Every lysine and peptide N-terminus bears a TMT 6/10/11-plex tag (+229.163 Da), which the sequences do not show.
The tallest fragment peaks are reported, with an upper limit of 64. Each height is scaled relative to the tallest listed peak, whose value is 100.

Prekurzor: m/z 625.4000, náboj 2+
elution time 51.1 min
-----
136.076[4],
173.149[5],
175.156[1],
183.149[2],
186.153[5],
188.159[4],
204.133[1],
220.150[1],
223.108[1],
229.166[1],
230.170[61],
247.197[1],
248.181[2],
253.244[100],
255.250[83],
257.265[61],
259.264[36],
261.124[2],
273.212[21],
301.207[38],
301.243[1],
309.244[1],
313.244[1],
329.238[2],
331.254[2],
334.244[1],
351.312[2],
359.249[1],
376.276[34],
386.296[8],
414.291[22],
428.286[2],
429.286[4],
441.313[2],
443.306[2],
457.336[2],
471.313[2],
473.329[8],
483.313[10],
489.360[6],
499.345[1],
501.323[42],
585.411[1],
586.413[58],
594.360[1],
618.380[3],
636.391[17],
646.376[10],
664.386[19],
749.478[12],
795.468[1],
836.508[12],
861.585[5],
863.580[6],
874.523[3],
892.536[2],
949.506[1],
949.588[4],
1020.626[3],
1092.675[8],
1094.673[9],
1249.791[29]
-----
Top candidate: ALSYPLK
Match confidence: 99%
Mods: only the fixed ones; Formula: C54[13C]8H102N10[15N]2O14; Calculated mass: 1248.7848 Da; Precursor error: +0.6 ppm; Intensity explained: 53%; Cleavages seen: 6 of 6; Measured neutral mass: 1248.785 Da; Residues the ladder does not order: none
Peak assignments: 376.276 y1; 489.360 y2; 586.413 y3; 749.478 y4; 836.508 y5; 949.588 y6; 301.207 b1; 414.291 b2; 501.323 b3; 664.386 b4; 874.523 b6; 359.249 y1-NH3; 483.313 b3-H2O; 646.376 b4-H2O; 273.212 a1; 386.296 a2; 473.329 a3; 636.391 a4; 1249.791 precursor; 136.076 imm Y; 230.170 whole tag

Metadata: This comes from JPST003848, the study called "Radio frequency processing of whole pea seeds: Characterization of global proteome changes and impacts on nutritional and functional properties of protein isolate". The sample was sourced from Lathyrus oleraceus subsp. oleraceus. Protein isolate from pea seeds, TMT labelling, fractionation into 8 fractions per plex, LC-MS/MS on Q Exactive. Conditions of this sample: material: seed protein isolate. The peptides result from digestion with trypsin. For these measurements the instrument was Q Exactive.